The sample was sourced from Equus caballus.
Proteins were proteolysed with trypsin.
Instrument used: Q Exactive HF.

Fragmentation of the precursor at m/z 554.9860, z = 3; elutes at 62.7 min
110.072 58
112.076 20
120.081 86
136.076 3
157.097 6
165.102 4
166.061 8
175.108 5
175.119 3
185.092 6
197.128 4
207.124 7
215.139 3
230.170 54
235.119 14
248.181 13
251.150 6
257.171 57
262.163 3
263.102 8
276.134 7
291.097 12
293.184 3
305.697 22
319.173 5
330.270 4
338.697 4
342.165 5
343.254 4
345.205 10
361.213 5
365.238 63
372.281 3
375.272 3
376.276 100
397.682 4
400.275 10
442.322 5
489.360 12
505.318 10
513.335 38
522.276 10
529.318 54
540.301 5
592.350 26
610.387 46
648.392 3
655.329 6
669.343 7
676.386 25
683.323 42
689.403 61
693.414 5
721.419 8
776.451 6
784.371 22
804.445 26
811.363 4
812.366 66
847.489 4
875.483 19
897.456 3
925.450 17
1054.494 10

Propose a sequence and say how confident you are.
[TMT6plex]-GIEFQAVPSEK[TMT6plex]
ID confidence: 99%

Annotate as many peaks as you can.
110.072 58 ?
112.076 20 ?
120.081 86 immonium F
136.076 3 ?
157.097 6 ?
165.102 4 ?
166.061 8 ?
175.108 5 ?
175.119 3 ?
185.092 6 ?
197.128 4 ?
207.124 7 ?
215.139 3 ?
230.170 54 whole tag
235.119 14 ?
248.181 13 ?
251.150 6 ?
257.171 57 ?
262.163 3 ?
263.102 8 ?
276.134 7 ?
291.097 12 ?
293.184 3 ?
305.697 22 ?
319.173 5 ?
330.270 4 ?
338.697 4 ?
342.165 5 ?
343.254 4 ?
345.205 10 y4++
361.213 5 ?
365.238 63 ?
372.281 3 a2
375.272 3 ?
376.276 100 y1
397.682 4 ?
400.275 10 b2
442.322 5 ?
489.360 12 ?
505.318 10 y2
513.335 38 ?
522.276 10 ?
529.318 54 b3
540.301 5 ?
592.350 26 y3
610.387 46 ?
648.392 3 a4
655.329 6 ?
669.343 7 ?
676.386 25 b4
683.323 42 ?
689.403 61 y4
693.414 5 ?
721.419 8 ?
776.451 6 a5
784.371 22 ?
804.445 26 b5
811.363 4 ?
812.366 66 ?
847.489 4 a6
875.483 19 b6
897.456 3 ?
925.450 17 ?
1054.494 10 ?

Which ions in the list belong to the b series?
b2, b3, b4, b5 and b6.

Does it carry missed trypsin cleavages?
The peptide contains none.